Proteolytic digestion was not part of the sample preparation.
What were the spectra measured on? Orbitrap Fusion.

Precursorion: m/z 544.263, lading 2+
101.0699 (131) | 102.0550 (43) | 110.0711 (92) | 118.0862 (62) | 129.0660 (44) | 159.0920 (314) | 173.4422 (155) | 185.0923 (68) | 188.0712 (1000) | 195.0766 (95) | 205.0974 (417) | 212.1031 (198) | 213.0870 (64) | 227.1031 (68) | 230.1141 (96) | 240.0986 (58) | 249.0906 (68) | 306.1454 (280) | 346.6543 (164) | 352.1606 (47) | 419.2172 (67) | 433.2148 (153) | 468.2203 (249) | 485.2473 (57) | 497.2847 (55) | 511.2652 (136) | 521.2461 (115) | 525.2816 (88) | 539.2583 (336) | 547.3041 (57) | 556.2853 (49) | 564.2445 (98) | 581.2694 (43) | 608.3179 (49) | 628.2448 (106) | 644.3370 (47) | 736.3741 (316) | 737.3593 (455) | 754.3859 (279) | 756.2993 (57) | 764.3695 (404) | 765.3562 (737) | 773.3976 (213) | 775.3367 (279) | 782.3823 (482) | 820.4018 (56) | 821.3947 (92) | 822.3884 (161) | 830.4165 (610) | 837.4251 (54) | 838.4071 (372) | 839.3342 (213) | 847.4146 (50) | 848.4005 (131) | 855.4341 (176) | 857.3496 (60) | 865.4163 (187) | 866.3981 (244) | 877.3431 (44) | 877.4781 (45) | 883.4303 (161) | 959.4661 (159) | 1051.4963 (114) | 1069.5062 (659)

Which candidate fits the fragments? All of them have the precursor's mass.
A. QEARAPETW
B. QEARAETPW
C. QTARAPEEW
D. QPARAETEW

QEARAPETW, listed as A.

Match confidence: 0.99
Marked peaks: {"y1 +W": 205.0974, "y2 +T": 306.1454, "y7": 830.4165, "y8 +E": 959.4661, "b4": 485.2473, "b5 +A": 556.2853, "b7 +PE": 782.3823, "b8 +T": 883.4303, "b2-H2O": 240.0986, "b4-NH3": 468.2203, "b5-NH3": 539.2583, "b7-H2O": 764.3695, "b7-NH3": 765.3562, "b8-H2O": 865.4163, "b8-NH3": 866.3981, "b8-H2O(2+)": 433.2148, "a1": 101.0699, "a2": 230.1141, "a7": 754.3859, "a8": 855.4341, "PE internal": 227.1031, "E immonium": 102.0550, "W immonium": 159.0920}